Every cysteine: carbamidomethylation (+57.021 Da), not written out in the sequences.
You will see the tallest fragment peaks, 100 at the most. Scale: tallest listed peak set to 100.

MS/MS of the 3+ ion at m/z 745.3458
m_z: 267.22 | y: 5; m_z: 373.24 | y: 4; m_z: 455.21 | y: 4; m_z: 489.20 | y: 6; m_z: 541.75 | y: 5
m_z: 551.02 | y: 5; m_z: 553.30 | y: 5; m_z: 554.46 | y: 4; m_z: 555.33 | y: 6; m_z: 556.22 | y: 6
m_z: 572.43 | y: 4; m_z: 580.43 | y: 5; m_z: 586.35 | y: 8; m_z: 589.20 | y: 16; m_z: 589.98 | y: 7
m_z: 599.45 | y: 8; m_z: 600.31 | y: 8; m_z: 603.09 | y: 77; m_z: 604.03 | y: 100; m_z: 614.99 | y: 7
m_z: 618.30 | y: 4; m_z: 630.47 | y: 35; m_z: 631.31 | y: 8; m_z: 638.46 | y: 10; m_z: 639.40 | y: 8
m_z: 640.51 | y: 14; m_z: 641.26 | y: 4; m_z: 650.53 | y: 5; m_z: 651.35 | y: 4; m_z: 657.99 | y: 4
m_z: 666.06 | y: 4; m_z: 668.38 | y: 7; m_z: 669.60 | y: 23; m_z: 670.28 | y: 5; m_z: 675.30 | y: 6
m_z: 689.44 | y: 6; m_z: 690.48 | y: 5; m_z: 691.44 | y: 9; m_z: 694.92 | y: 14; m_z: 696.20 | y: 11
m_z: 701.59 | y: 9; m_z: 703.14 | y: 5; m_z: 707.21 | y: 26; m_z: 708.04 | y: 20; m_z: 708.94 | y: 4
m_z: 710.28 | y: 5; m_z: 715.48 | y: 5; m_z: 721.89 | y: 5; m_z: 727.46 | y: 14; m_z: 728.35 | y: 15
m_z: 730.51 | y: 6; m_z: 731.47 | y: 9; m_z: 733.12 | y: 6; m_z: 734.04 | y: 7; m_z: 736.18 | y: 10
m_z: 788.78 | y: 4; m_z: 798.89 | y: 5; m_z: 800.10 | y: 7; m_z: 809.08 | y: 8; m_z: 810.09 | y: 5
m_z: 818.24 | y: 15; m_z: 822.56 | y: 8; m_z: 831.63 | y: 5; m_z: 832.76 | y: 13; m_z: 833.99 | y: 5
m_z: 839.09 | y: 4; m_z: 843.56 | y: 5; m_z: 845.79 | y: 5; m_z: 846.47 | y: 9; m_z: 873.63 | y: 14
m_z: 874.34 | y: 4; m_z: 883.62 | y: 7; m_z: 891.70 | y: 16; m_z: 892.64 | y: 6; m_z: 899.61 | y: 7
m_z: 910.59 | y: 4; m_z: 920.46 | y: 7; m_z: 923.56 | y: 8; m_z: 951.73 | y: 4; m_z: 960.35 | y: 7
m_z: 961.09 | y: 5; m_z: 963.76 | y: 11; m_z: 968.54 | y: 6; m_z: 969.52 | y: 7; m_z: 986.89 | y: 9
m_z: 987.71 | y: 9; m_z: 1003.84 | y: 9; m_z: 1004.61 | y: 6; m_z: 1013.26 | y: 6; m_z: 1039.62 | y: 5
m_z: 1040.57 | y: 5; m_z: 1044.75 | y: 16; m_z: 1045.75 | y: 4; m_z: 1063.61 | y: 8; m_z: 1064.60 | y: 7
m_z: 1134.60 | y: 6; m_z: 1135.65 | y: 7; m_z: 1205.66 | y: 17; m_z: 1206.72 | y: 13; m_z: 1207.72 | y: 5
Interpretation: DLSHFKDKEAGCDLEVQDK
Estimated probability: 99%
Calculated monoisotopic mass: 2233.0321 Da
Error: -7.4 ppm
Matched intensity: 25%
Backbone bonds with an ion: 15 of 18
Protein match: Eukaryotic release factor 1 (CHLRE_13g587050v5, Q8VZZ5)
Position in protein: 352-370
Measured neutral mass: 2233.016 Da
Ions assigned:
707.21,y18^3
669.60,y17^3
891.70,y15^2
1044.75,b18^2
818.24,y14^2
728.35,b6
873.63,b15^2
640.51,y16^3
694.92,b12^2
696.20,y12^2
731.47,y6
1003.84,y17^2
986.89,b17^2
846.47,y7
586.35,b10^2
809.08,b14^2 or y14-H2O^2
1063.61,y9
1134.60,y10
489.20,y4
618.30,y5

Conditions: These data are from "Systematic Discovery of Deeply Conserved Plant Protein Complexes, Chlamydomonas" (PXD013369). The biological source of the sample is Chlamydomonas reinhardtii. The sample: run type: fraction series; strain: UTEX 2337 (cell wall-less); material: whole cells; extract: nuclear extract (CelLytic PN kit); method: size exclusion fractionation (BioSep-SEC-s4000), Orbitrap Fusion; fraction: 34. The digest was prepared with trypsin. Low-resolution MS/MS; allow 0.5 m/z on fragment masses.